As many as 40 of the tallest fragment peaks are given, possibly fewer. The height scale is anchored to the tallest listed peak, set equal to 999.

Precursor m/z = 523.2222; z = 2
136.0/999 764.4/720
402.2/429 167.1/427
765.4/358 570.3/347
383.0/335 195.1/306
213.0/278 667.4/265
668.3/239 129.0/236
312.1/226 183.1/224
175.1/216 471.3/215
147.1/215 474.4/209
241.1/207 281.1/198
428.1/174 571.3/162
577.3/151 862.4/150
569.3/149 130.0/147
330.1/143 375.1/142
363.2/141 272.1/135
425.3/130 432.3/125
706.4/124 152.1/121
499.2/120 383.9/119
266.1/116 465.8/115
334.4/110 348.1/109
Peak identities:
  402.2 y4
  570.3 y6-H3PO4
  667.4 y7-H3PO4
  668.3 y6
  129.0 y1-H2O
  183.1 b2-H3PO4
  471.3 y5-H3PO4
  147.1 y1
  474.4 parent-H3PO4++
  281.1 b2
  571.3 y6-H3PO4 iso1
  569.3 y5
Peptide call: LS(ph)PVS(ph)PSAK
Confidence in the match: near certain
Competing matches: -
Modified residues: phosphorylation on S2 and phosphorylation on S5 | Elemental formula: C39H70N10O19P2 | Monoisotopic mass: 1044.4294 Da | Cleavages seen: 5 of 8 | Taxon: Mus musculus | Stretches of unproven order: L1-S2, P6-A8

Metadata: Sample from Mus musculus. Instrument: Orbitrap Fusion Lumos. Low-resolution MS/MS; allow 0.5 m/z on fragment masses.